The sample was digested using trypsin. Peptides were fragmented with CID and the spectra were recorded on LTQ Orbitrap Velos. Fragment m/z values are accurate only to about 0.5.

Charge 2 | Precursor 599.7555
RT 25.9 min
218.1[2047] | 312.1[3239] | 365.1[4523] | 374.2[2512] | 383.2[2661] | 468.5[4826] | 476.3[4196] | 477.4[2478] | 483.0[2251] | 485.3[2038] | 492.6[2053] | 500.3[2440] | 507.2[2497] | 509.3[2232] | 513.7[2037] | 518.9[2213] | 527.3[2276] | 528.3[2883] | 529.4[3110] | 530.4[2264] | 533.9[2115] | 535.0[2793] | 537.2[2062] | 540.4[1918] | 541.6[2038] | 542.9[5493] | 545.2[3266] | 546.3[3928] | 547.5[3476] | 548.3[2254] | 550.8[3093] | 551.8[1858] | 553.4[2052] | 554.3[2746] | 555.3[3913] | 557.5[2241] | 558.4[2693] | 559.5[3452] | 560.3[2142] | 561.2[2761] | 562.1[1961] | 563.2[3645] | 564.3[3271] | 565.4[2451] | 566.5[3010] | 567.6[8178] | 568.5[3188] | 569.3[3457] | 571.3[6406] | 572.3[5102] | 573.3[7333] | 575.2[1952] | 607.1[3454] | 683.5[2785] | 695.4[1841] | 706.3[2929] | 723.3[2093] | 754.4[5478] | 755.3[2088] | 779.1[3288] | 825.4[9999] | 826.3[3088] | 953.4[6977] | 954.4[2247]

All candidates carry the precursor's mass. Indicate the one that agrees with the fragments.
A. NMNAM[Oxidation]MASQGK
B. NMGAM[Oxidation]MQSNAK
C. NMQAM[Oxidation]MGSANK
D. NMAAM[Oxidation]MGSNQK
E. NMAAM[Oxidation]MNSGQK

C, that is, NMQAM[Oxidation]MGSANK.

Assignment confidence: high
Close rivals: NMQAMM[Oxidation]GSANK - very low
Peak assignments for the first candidate: a2 = 218.1; b3 = 374.2; y5 = 476.3; y10²⁺ = 542.9; b5-NH3 = 575.2; y6 = 607.1; b6-NH3 = 706.3; b6 = 723.3; y7 = 754.4; y7 13C = 755.3; y8 = 825.4; y8 13C = 826.3; y9 = 953.4; y9 13C = 954.4